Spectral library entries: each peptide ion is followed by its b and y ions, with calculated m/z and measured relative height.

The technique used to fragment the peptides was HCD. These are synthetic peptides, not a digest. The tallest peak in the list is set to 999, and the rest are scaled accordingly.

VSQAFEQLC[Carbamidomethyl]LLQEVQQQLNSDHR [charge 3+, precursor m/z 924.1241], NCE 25
175.119(112) [y1] 187.108(116) [b2]
312.178(178) [y2] 315.166(314) [b3]
386.203(548) [b4] 427.205(38) [y3]
435.215(58) [y7^2+] 514.237(59) [y4]
533.272(222) [b5] 612.808(42) [y10^2+]
628.280(231) [y5] 662.314(117) [b6]
741.358(261) [y12^2+] 741.364(261) [y6]
790.373(160) [b7] 797.900(180) [y13^2+]
854.442(115) [y14^2+] 869.422(125) [y7]
903.457(143) [b8] 934.458(598) [y15^2+]
991.000(506) [y16^2+] 997.481(51) [y8]
1055.029(421) [y17^2+] 1119.550(831) [y18^2+]
1125.540(199) [y9] 1193.084(999) [y19^2+]
1224.608(46) [y10] 1228.603(823) [y20^2+]
1292.632(46) [y21^2+] 1353.651(60) [y11]

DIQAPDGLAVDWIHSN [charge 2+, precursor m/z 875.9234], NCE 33
133.061(22) [y1] 220.093(50) [y2]
229.118(608) [b2] 357.177(999) [b3]
428.214(354) [b4] 470.236(146) [y4]
656.315(271) [y5] 662.320(191) [y12^2+]
697.315(20) [b7] 697.839(49) [y13^2+]
771.342(268) [y6] 810.399(51) [b8]
870.410(166) [y7] 881.436(16) [b9]
941.448(309) [y8] 1054.532(41) [y9]
1111.553(186) [y10] 1226.580(79) [y11]
1323.633(675) [y12] 1394.670(149) [y13]
1394.695(149) [b13]

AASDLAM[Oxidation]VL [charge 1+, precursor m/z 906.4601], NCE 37
132.102(40) [y1] 143.081(745) [b2]
230.114(219) [b3] 231.170(167) [y2]
345.140(999) [b4] 378.206(121) [y3]
458.225(678) [b5] 529.262(490) [b6]
676.297(79) [b7]

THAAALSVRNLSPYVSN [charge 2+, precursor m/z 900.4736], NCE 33
133.061(131) [y1] 220.093(88) [y2]
239.114(999) [b2] 310.151(427) [b3]
381.188(171) [b4] 452.225(258) [b5]
565.309(101) [b6] 567.823(84) [b11^2+]
579.277(168) [y5] 611.339(192) [b12^2+]
659.865(118) [b13^2+] 741.397(179) [b14^2+]
834.447(80) [b16^2+] 1021.554(91) [b10]
1134.638(115) [b11] 1148.606(91) [y10]
1221.670(349) [b12] 1235.638(134) [y11]
1348.722(115) [y12] 1419.759(113) [y13]
1481.786(112) [b14] 1490.796(228) [y14]
1561.833(262) [y15]

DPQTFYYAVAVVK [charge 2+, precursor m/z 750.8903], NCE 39
147.113(956) [y1] 213.087(746) [b2]
246.181(999) [y2] 341.146(682) [b3]
345.250(477) [y3] 416.287(864) [y4]
442.193(344) [b4] 515.355(374) [y5]
586.392(396) [y6] 589.262(90) [b5]
749.456(430) [y7] 752.325(122) [b6]
912.519(381) [y8] 915.388(84) [b7]
986.425(97) [b8] 1059.587(177) [y9]
1160.635(128) [y10] 1288.694(53) [y11]